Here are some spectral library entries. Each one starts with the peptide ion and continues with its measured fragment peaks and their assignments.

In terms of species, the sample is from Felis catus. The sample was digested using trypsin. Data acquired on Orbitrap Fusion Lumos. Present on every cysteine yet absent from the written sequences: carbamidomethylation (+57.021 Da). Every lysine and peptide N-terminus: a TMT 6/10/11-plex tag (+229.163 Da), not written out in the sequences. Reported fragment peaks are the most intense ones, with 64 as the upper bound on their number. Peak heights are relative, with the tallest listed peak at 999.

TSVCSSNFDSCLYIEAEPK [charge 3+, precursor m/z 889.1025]
109.867 20
120.080 67 imm. F
120.548 17
133.042 20 imm. C(cam)
136.075 76 imm. Y
175.118 38
176.158 24
178.239 126
181.632 19
192.447 21
202.958 23
213.043 19
230.169 246 intact tag
243.133 33 internal IE
248.069 30 internal CS
249.158 48 internal LY-CO
277.155 24 internal LY
303.222 35 a1+
331.217 103 b1+
359.213 32
376.275 224 y1+
402.289 89
417.201 24
430.282 33
447.145 28
473.327 591 y2+
474.226 29
506.319 25
517.317 80 b3+
556.763 167
584.359 49 y3-H2O+
588.256 24
594.312 30
602.297 32
602.369 53 y3+
605.767 30
657.795 39
673.405 163 y4+
677.347 150 b4+
685.367 58
687.384 130
764.379 89 b5+
802.448 115 y5+
848.460 61
851.411 95 b6+
856.962 59
857.464 999
880.453 46
881.949 46
915.532 80 y6+
965.451 183 b7+
1028.553 39
1029.562 69
1078.596 70 y7+
1112.521 45 b8+
1201.600 27
1227.543 77 b9+
1284.641 46
1338.654 53
1383.587 33
1474.590 34
1556.774 38
1557.792 42
1587.679 32 b12+
Estimated probability: 0.99

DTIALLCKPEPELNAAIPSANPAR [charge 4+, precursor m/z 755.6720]
120.080 35
175.118 56 y1+
178.236 72
186.087 30 internal NA
199.107 29 internal PE-CO
227.102 83 internal PE
230.169 156 intact tag
238.117 33
248.180 37
326.181 70 y3-NH3+
340.186 40 internal PEL
343.207 40 y3+
345.196 31 b1+
356.689 144 y7++
370.170 43 internal PSAN
376.274 48
446.242 32 b2+
453.196 53 internal PEPE
454.228 63 internal PELN
457.250 36 y4+
525.266 48 internal PELNA
528.288 49 y5+
559.328 68 b3+
615.319 123 y6+
630.363 159 b4+
642.409 41
673.415 76
673.917 93
680.323 60 internal PEPELN
687.413 500 b8++
687.914 530 b8++ isotope
695.347 50 y7-NH3+
708.728 79
709.062 175
712.371 999 y7+
743.448 157 b5+
746.920 25
751.358 49
786.467 32
800.460 320 b10++
800.961 371 b10++ isotope
825.453 82 y8+
856.531 57 b6+
896.491 66 y9+
899.511 37
900.009 61
913.507 175 b12++
914.007 305 b12++ isotope
970.048 91 b13++
970.550 135 b13++ isotope
1016.559 36 b7+
1027.071 93 b14++
1027.571 189 b14++ isotope
1033.585 39
1049.095 51
1050.561 25
1062.588 70 b15++
1063.089 195
1081.566 28 y11+
1084.605 28
1090.089 26
1098.107 81 b16++
1098.608 217
1373.807 30 b8+
Estimated probability: 0.99

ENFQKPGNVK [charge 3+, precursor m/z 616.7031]
175.118 44
176.159 29
179.048 28
186.152 35
188.159 32
230.169 489 intact tag
248.179 66
304.160 90
331.216 58 a1+
359.211 94 b1+
376.274 197 y1+
442.564 29
473.253 85 b2+
475.342 62 y2+
539.325 227
550.861 112 y6++
553.322 396 b5++
572.359 26 y3-NH3+
576.290 30
576.353 35
586.337 28
592.328 58 a3+
610.700 47 precursor-H2O+++
611.026 171 precursor-NH3+++
614.891 55 y7++
620.322 74 b3+
646.407 51 y4+
649.349 32
673.397 64
687.379 129 b8++
688.423 81 y8++
719.882 28
720.385 46 a4+
736.919 67 b9++
743.459 636 y5+
745.447 153 y9++
745.926 97
748.379 94 b4+
753.928 42
765.408 97
801.419 34
809.967 136
832.976 52
836.973 46
837.473 119
845.485 337
845.985 999
920.507 29
928.529 35
929.530 60
943.594 30
945.598 26
948.511 67
950.523 61
1075.638 69
1077.643 33 a5+
1105.647 36 b5+
1279.116 27
1315.708 26
1531.843 27
1533.835 57
1534.841 62
1537.848 70
1539.851 41
Estimated probability: 0.99

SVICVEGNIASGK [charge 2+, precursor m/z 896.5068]
103.911 108
110.803 130
113.990 124
117.495 157
134.346 137
148.197 175
148.205 201
148.214 267
148.222 598
148.231 779
148.250 712
148.259 498
148.267 252
148.276 317
148.283 196
171.929 175
230.169 999 intact tag
234.859 165
237.863 185
248.180 233
311.250 201
317.202 233 b1+
363.210 216
376.274 276 y1+
388.274 325 a2+
416.269 432 b2+
433.296 218 y2+
520.328 225 y3+
529.353 269 b3+
530.801 199
591.367 495 y4+
689.383 335 b4+
769.408 285
779.396 223
788.452 535 b5+
791.366 217
797.403 262
864.443 371
868.458 232
875.519 415 y7+
1004.550 227 y8+
1014.506 238
1088.555 416 b8+
1150.115 237
1201.646 228 b9+
1402.641 220
1683.476 227
Estimated probability: 0.99

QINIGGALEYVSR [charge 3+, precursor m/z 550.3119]
102.054 100 imm. E
110.071 83
120.080 305
136.075 287 imm. Y
175.118 137 y1+
213.649 53
215.138 54 internal LE-CO
222.162 99
230.169 282 intact tag
233.164 73
243.133 73 internal LE
245.124 72 y2-NH3+
248.180 51
262.150 105 y2+
270.670 53
293.181 89
327.212 79
349.723 70
358.228 370 b1+
361.219 106 y3+
376.275 374
378.234 146
406.745 71
442.322 50
443.321 54 a2+
444.265 64
446.244 63
454.228 113
463.307 67
471.312 251 b2+
489.359 84
504.333 89
505.317 74
524.281 425 y4+
545.312 77
547.338 114
555.404 95
557.358 69 a3+
560.359 246
585.354 999 b3+
594.363 92
604.365 50
635.314 71 y5-H2O+
651.402 53
653.324 500 y5+
659.355 130
668.490 78
670.442 56 a4+
672.377 108
698.437 128 b4+
730.390 76
755.457 79 b5+
766.407 317 y6+
777.428 66
795.452 57 b6-NH3+
797.531 137
798.534 138
801.427 64
812.480 365 b6+
855.524 82 a7+
883.517 346 b7+
887.499 57
894.465 248 y8+
951.485 408 y9+
Estimated probability: 0.99

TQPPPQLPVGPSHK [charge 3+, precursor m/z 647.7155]
110.071 88 imm. H
169.133 101
175.118 60
178.236 57
230.169 308 intact tag
248.180 96
254.149 80 internal PVG
257.170 144 y2++
278.667 330
300.686 56 y3++
309.191 62
323.170 83 internal QPP
327.194 226
331.217 75 b1+
343.254 74
349.213 119 y4++
375.720 58
376.275 331 y1+
377.723 462 y5++
384.234 85
392.229 57
414.291 47
420.223 227 internal QPPP
427.257 85 y6++
432.249 46
436.254 49 internal PPQL
439.749 84
441.266 51 b2-H2O+
458.273 84
459.275 976 b2+
475.784 346 y7++
495.256 49
496.291 67
505.313 45
513.333 196 y2+
520.299 210
532.325 63 y8++
533.306 110 internal PPPQL
556.327 154 b3+
576.841 58
598.755 46
600.366 124 y3+
614.394 258
615.396 999
616.366 46
626.373 52
693.407 63 y11++
697.418 287 y4+
704.794 87
741.934 94 y12++
754.439 544 y5+
788.463 46
850.497 129 a6+
853.508 186 y6+
878.491 545 b6+
880.439 90
881.488 52
949.559 47
950.560 636 y7+
963.582 94 a7+
991.575 338 b7+
1072.659 49
1137.646 77
1187.696 50 b9+
Estimated probability: 0.99